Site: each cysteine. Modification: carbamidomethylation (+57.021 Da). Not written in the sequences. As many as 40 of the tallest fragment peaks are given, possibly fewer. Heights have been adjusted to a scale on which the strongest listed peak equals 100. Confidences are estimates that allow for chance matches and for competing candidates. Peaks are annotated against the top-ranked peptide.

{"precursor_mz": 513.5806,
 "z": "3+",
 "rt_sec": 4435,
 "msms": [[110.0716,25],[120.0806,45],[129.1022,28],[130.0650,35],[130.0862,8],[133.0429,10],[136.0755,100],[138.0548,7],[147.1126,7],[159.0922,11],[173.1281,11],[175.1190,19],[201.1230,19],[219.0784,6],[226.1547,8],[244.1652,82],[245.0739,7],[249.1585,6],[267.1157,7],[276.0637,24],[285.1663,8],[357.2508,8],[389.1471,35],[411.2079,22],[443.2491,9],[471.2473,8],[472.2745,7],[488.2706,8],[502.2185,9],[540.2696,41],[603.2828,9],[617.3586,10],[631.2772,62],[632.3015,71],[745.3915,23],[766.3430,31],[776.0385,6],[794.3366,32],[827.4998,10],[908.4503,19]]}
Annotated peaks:
ion	m/z
y1 +K	147.1126
y2 +P	244.1652
y3 +L	357.2508
y4 +D	472.2745
y5 +C	632.3015
y6 +L	745.3915
y7 +Y	908.4503
b2 +RQ	285.1663
b3 +W	471.2473
b4 +C	631.2772
b5 +Y	794.3366
y1-H2O	129.1022
y1-NH3	130.0862
y2-H2O	226.1547
a3	443.2491
a4	603.2828
a5	766.3430
CD internal	276.0637
LCD internal	389.1471
immonium C(cam)	133.0429
immonium Y	136.0755
immonium W	159.0922
Proposed sequence: RQWCYLCDLPK
Confidence: very strong
Chemical formula: C68H103N19O18S2 | Error: +1.9 ppm | Bond coverage: 9 of 10 | From protein: Interferon regulatory factor 2-binding protein 1 (IRF2BP1, Q8IU81) | Location: 9-19 | Taxon: Homo sapiens | Precursor neutral mass: 1537.720 Da | Order taken from the database: R1-Q2

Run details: Taxonomy: Homo sapiens. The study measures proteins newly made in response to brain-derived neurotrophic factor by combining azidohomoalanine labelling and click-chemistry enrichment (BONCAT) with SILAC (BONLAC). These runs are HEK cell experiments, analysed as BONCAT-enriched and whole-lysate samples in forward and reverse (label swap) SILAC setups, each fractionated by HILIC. Recorded for this sample: material: cultured cells; fraction: HILIC fraction 13. Cleaved with trypsin. Precursors were fragmented using HCD.